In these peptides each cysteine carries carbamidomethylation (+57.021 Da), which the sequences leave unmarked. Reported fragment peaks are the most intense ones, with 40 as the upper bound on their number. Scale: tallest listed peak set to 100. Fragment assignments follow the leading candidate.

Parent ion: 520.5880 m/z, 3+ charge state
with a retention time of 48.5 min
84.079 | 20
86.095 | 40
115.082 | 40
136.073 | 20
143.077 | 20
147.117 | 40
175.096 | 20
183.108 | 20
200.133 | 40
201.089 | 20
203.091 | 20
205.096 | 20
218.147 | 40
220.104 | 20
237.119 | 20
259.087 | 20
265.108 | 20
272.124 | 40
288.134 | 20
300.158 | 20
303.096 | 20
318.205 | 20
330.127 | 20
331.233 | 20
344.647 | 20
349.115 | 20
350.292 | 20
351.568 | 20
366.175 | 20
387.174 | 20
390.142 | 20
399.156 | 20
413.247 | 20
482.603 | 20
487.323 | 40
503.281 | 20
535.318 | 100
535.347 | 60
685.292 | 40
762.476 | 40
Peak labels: 218.147 [y2], 331.233 [y3], 535.318 [y5], 272.124 [b3], 330.127 [internal AEE], 349.115 [internal SM(ox)N], 86.095 [Imm-L/I], 136.073 [Imm-Y]
Best hit: AAEEYSM(ox)NLGFLAK (highly likely, 90%)
Calculated mass: 1558.7337 Da | Error: +5.4 ppm | Explained intensity: 27% | Cleavages seen: 4 of 13 | Source protein: Urease subunit beta (ureB, P69996) | Protein positions: 185-198 | Species: Helicobacter pylori | Precursor neutral mass: 1558.742 Da

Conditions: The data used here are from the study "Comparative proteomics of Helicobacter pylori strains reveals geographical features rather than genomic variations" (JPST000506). Conditions of this sample: organism: Helicobacter pylori. Proteolysis: trypsin.